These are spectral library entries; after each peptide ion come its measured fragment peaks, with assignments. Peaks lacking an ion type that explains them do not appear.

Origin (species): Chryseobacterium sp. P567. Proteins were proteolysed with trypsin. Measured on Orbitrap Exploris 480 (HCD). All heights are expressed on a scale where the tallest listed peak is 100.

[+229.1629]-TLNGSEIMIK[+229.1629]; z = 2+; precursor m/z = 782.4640
[
230.1700,100.0 tag ion
303.2234,8.8 a_1
331.2177,30.9 b_1
376.2757,62.1 y_1
444.3015,16.8 b_2
489.3597,15.5 y_2
558.3455,8.9 b_3
620.4005,14.2 y_3
733.4889,7.2 y_4
831.4377,15.6 b_6
944.5229,19.4 b_7
1075.5641,10.3 b_8
]
Estimated confidence: confident, 99%

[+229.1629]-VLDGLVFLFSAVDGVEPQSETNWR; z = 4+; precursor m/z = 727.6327
[
120.0802,100.0 imm F
159.0910,6.2 imm W
175.1184,6.4 y_1
226.1180,13.9 internal PQ
230.1691,16.5 tag ion
272.1233,8.1 internal VDG
509.2389,22.4 y_8++
557.3462,8.9 b_3
576.2872,8.7 y_4
614.3649,14.4 b_4
705.3277,6.4 y_5
792.3597,29.8 y_6
826.5190,59.5 b_6
920.4169,8.8 y_7
973.5870,36.1 b_7
1017.4689,46.4 y_8
1086.6693,9.4 b_8
1146.5024,13.9 y_9
]
Estimated confidence: confident, 99%

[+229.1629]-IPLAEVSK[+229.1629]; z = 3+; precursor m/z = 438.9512
[
173.0919,3.0 internal AE-CO
201.0870,7.3 internal AE
211.1438,2.6 internal PL
230.1701,30.2 tag ion
232.1575,4.6 y_2++
315.2592,15.3 a_1
343.2542,67.4 b_1
376.2758,45.5 y_1
411.2240,3.3 internal PLAE
463.3076,100.0 y_2
525.3962,6.5 a_3
553.3909,44.2 b_3
562.3760,28.1 y_3
596.4326,5.2 a_4
624.4279,34.3 b_4
673.4095,5.7 y_4-H2O
691.4182,6.9 y_4
725.4757,7.5 a_5
753.4699,37.4 b_5
]
Estimated confidence: confident, 99%

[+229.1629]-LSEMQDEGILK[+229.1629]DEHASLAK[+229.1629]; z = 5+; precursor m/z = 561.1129
[
110.0711,30.5 imm H
209.1032,5.1 internal HA
227.0661,4.5 internal DE-H2O
230.1700,16.2 tag ion
244.0929,4.5 internal QD
245.0766,5.5 internal DE
267.1087,6.2 internal EH
302.0982,6.2 internal DEG
343.2540,8.8 b_1
376.2756,18.7 y_1
412.2756,5.8 b_2-H2O
428.2663,8.6 y_6++
430.2859,16.2 b_2
447.3127,30.7 y_2
492.7873,5.4 y_7++
523.9836,6.3 y_10+++
531.3338,14.6 a_3
541.3189,5.5 b_3-H2O
559.3286,100.0 b_3
580.6854,15.7 y_12+++
586.3757,5.4 internal LK[+229.1629]D
623.6992,7.5 y_13+++
647.4286,47.1 y_4
662.0419,19.4 y_14+++
690.3688,33.0 b_4
718.4655,35.8 y_5
728.9280,4.4 y_9++
785.4708,4.9 y_10++
855.5233,5.0 y_6
]
Estimated confidence: confident, 99%

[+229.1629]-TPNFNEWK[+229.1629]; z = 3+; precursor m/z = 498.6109
[
120.0806,73.2 imm F
159.0915,25.1 imm W
212.1029,3.9 internal PN
226.0821,3.8 internal NE-H2O
230.1700,31.8 tag ion
244.0927,3.3 internal NE
262.1182,3.8 internal NF
273.1680,8.0 y_2-NH3++
303.2227,5.4 a_1
331.2177,38.7 b_1
376.2756,100.0 y_1
514.3179,9.5 a_3
542.3131,54.7 b_3
562.3547,39.3 y_2
661.3865,11.7 a_4
673.3862,5.6 y_3-H2O
689.3810,15.7 b_4
691.3968,11.4 y_3
803.4234,7.3 b_5
805.4377,4.6 y_4
932.4669,5.0 b_6
]
Estimated confidence: confident, 99%